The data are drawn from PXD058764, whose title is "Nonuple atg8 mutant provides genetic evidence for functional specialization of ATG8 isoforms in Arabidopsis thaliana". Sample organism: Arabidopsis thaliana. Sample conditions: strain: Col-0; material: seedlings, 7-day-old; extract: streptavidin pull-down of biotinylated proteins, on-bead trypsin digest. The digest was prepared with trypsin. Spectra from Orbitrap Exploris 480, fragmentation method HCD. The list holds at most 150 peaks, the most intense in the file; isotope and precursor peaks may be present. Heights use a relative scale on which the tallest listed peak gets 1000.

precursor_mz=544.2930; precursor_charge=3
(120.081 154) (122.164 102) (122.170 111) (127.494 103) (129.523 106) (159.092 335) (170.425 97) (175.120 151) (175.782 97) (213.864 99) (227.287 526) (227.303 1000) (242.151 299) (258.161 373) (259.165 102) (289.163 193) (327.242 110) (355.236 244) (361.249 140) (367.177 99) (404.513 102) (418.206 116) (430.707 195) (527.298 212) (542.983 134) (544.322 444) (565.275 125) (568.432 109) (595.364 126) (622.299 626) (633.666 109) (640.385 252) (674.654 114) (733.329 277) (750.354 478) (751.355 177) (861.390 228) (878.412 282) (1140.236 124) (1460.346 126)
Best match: WVIGAILQQGFENR, 0.99
Annotation:
175.120,y1+ +R
289.163,y2+ +N
418.206,y3+ +E
565.275,y4+ +F
622.299,y5+ +G
750.354,y6+ +Q
878.412,y7+ +Q
527.298,b5+
640.385,b6+ +I
733.329,y6-NH3+
861.390,y7-NH3+
430.707,y7-H2O++
258.161,a2+
242.151,int LQ
355.236,int ILQ
120.081,imm(F)
159.092,imm(W)
259.165,a2+ isotope
751.355,y6+ isotope